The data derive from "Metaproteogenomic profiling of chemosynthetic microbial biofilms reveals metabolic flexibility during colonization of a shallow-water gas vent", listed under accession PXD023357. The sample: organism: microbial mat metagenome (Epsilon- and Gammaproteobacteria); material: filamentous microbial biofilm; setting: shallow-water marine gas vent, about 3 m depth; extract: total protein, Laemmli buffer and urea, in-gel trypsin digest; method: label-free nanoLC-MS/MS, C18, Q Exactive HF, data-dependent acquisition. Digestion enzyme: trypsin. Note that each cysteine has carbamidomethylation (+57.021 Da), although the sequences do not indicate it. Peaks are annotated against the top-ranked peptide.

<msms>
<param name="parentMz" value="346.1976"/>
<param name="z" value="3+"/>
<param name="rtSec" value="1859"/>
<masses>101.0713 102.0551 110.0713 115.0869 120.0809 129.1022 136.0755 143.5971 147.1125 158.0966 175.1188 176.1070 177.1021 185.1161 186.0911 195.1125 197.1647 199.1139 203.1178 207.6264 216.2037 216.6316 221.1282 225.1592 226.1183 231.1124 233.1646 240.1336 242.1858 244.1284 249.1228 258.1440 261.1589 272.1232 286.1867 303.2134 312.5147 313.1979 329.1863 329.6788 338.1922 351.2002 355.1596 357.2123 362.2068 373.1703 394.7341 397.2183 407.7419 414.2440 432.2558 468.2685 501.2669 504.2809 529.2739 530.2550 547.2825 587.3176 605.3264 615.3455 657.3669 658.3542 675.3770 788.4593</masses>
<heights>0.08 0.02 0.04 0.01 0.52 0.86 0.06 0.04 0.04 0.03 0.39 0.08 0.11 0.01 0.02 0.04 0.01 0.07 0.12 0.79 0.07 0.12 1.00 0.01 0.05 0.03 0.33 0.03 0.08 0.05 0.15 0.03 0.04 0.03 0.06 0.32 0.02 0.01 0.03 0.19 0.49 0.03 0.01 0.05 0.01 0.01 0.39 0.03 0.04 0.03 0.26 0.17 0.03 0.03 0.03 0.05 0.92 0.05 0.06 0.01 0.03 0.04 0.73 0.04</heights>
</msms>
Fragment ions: -
Hits: unidentified